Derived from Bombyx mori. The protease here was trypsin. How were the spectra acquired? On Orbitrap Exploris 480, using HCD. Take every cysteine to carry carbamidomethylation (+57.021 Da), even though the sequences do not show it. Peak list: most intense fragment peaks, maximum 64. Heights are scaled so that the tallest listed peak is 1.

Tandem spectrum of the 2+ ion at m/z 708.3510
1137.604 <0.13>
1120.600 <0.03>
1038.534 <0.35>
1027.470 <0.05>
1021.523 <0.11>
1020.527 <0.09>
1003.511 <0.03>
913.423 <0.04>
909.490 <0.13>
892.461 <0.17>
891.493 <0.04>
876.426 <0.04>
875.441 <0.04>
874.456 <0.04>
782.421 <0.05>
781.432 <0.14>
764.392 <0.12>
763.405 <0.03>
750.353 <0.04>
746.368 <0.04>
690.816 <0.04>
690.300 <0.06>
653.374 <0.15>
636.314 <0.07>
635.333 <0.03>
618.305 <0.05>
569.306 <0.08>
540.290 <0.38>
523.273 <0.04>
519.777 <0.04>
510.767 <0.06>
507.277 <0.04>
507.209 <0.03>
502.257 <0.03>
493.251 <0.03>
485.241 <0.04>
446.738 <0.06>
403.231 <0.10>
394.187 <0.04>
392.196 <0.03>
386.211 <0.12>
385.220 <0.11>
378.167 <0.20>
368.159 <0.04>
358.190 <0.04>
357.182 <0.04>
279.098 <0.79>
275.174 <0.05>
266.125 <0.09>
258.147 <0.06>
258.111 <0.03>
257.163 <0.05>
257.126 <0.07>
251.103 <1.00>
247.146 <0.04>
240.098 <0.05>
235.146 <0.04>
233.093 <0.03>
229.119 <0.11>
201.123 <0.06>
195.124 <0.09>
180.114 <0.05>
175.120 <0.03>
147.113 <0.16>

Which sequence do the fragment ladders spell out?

Charge 2+ and m/z 708.3510 put the neutral mass of the precursor at 1414.687 Da.

y series | from C-terminus | start H2O + H+ (19.018):
y1 147.113: +128.095 = K
y2 275.174: +128.061 = Q
y3 403.231: +128.057 = Q
y4 540.290: +137.059 = H
y5 653.374: +113.084 = L/I
y6 781.432: +128.058 = Q
y7 909.490: +128.058 = Q
y8 1038.534: +129.044 = E
y9 1137.604: +99.070 = V
From the last y ion up to MH+: 278.09 = a mass that would fit D + Y, or F + M, or M + M(+15.99)

b series, N-terminal residue first, counted from a proton (1.007):
b2 279.098: +278.091 = a mass that would fit D + Y, or F + M, or M + M(+15.99)
b3 378.167: +99.069 = V
b4 507.209: +129.042 = E

Result: [278.091 Da]VEQQLHQQK, incomplete where a mass is shown. L = Leu or Ile.

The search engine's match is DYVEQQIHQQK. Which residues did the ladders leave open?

278.091: DY, 278.090 by calculation
Calculated mass 1414.684 Da; observed 1414.687 Da.

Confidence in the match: firm, 99%
Ion assignments:
147.113,y1
201.123,int VE-CO
229.119,int VE
240.098,int EQ-H2O
251.103,a2
257.126,int QQ
257.163,y2-H2O
258.111,int EQ
258.147,y2-NH3
266.125,int HQ
275.174,y2
279.098,b2
378.167,b3
385.220,y3-H2O
394.187,int HQQ
403.231,y3
446.738,y7-NH3²⁺
507.209,b4
510.767,y8-H2O²⁺
540.290,y4
569.306,y9²⁺
653.374,y5
781.432,y6
892.461,y7-NH3
909.490,y7
1020.527,y8-H2O
1021.523,y8-H2O iso1
1038.534,y8
1137.604,y9